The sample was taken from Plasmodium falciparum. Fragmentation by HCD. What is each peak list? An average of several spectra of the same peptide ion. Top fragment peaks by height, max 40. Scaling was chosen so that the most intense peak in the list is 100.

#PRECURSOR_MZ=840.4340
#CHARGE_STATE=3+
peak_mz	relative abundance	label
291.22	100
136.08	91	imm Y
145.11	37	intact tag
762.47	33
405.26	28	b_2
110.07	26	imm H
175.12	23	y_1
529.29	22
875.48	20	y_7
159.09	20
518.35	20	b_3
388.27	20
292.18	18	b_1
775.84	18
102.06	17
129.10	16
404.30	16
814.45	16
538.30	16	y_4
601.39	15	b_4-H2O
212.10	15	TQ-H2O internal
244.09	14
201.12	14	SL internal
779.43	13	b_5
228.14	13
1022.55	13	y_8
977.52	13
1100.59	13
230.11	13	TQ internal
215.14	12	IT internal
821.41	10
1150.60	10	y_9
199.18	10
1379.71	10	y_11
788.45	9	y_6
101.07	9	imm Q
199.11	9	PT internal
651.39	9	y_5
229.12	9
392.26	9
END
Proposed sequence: [iTRAQ4plex]-FIITC[Carbamidomethyl]PTYTQQFSHIYSLR (prob. 99%)
PTMs: an iTRAQ 4-plex tag on the N-terminus and carbamidomethylation on C5; Chemical formula: C114[13C]3H175N28[15N]O31S; Explained intensity: 54%